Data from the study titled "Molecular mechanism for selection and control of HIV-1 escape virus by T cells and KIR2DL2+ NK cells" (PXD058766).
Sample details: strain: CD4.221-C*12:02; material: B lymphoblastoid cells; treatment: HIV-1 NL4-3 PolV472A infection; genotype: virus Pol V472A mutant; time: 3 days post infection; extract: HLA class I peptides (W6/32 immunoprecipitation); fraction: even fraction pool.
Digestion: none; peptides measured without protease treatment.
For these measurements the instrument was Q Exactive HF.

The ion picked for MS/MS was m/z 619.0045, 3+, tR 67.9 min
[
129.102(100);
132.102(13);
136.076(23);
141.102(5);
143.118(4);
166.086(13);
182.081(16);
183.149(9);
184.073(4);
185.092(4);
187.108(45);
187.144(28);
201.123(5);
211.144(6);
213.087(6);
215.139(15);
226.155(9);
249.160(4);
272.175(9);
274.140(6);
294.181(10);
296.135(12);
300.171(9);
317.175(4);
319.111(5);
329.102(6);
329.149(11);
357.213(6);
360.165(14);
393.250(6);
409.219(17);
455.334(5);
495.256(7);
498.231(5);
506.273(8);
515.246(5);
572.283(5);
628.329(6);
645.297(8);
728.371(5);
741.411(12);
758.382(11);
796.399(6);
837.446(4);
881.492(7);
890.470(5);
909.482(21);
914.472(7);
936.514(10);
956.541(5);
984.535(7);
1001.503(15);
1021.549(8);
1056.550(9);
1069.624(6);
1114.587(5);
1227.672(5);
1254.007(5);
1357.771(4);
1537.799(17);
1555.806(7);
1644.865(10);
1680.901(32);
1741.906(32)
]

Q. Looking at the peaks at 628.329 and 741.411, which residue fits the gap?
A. Observed 113.082, residue mass 113.084, matched to leucine or isoleucine (L/I).

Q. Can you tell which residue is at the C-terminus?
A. Alanine, written A.

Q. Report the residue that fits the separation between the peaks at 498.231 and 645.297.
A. The separation is 147.066, consistent with phenylalanine (F) at residue mass 147.068.

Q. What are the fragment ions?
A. y2+ +PA = 187.108, y3+ +S = 274.140, y5+ +HS = 498.231, y6+ +F = 645.297, y7+ +L = 758.382, y9+ +GV = 914.472, y10+ +S = 1001.503, y11+ +L = 1114.587, y12+ +L = 1227.672, y16+ = 1644.865, y17+ +P = 1741.906, b2+ +LP = 211.144, b6+ = 628.329, b7+ +L = 741.411, b13+ = 1357.771, a2+ = 183.149, LSGV internal = 357.213, PDSSK internal = 515.246

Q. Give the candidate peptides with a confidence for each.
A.
1) LPDSSKLLSGVLFHSSPA (near certain, 99%)